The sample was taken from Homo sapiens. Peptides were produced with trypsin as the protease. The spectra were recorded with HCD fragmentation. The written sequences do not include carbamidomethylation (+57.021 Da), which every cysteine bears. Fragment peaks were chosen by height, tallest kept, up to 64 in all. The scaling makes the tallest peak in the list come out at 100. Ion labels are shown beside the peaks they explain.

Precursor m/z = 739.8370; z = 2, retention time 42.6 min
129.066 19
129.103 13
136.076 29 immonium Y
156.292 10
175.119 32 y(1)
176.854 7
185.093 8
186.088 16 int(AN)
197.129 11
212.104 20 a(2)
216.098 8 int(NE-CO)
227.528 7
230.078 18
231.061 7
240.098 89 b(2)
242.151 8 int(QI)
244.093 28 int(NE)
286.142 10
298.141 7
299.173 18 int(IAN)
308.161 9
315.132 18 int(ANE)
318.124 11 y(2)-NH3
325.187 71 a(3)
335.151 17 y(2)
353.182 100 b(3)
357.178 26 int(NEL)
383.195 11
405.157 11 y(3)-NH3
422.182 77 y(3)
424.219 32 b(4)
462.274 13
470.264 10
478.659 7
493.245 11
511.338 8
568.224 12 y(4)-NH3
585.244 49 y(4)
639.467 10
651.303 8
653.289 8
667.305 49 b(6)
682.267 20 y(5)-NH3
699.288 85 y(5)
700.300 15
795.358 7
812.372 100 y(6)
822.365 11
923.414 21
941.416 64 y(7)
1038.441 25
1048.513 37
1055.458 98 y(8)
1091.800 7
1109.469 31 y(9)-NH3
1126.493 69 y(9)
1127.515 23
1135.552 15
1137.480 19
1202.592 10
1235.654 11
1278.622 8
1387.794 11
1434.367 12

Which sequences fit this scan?
[-17.0265]-QQIANELNYSCR
P(correct): 99%

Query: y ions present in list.
y1, y2, y3, y4, y5, y6, y7, y8 and y9.

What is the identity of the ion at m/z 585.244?
The peak at m/z 585.244 is the ion y(4), which here means the last 4 residues (YSCR), charge 1+.